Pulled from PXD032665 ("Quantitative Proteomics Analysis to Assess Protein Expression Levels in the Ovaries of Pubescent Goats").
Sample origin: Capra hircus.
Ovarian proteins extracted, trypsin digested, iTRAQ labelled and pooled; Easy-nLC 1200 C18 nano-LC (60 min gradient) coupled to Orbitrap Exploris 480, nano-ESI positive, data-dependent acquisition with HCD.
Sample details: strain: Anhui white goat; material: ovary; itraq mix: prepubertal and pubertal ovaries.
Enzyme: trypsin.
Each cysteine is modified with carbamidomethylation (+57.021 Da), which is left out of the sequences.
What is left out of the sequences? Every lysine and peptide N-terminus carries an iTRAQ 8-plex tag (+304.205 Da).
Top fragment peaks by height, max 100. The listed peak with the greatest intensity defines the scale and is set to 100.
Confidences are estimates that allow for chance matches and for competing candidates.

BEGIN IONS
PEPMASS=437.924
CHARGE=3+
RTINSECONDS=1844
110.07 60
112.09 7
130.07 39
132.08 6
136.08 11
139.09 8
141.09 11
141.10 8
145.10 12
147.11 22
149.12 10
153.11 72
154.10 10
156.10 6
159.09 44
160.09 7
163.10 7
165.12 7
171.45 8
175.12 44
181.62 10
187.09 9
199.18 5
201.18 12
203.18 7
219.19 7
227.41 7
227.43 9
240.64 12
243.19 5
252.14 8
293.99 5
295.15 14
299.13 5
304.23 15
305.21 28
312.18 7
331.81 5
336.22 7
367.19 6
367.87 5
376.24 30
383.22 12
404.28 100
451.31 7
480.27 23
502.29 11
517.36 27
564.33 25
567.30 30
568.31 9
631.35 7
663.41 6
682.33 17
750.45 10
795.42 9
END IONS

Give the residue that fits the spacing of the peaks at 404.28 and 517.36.
A difference of 113.08 is observed; it matches leucine or isoleucine (L/I), residue mass 113.08.

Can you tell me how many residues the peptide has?
The peptide is 9 residues long.

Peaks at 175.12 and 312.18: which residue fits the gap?
That is a gap of 137.06, so it matches histidine (H) (residue mass 137.06).

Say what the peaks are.
175.12 (y1), 312.18 (y2), 383.22 (y3), 480.27 (y4), 240.64 (y4²⁺), 567.30 (y5), 682.33 (y6), 795.42 (y7), 404.28 (b1), 517.36 (b2), 295.15 (y2-NH3), 110.07 (immonium H), 112.09 (immonium R-NH3), 305.21 (tag ion)

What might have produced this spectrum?
VILDSPAHR (99%)

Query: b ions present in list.
b1 and b2.

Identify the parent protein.
Serine protease HTRA2, mitochondrial (HTRA2, A0A452EDF2), residues 396 to 404; number of other genes with the same peptide: 1.

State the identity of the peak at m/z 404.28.
The ion at m/z 404.28 is b1, corresponding to the first residue (V), charge 1+.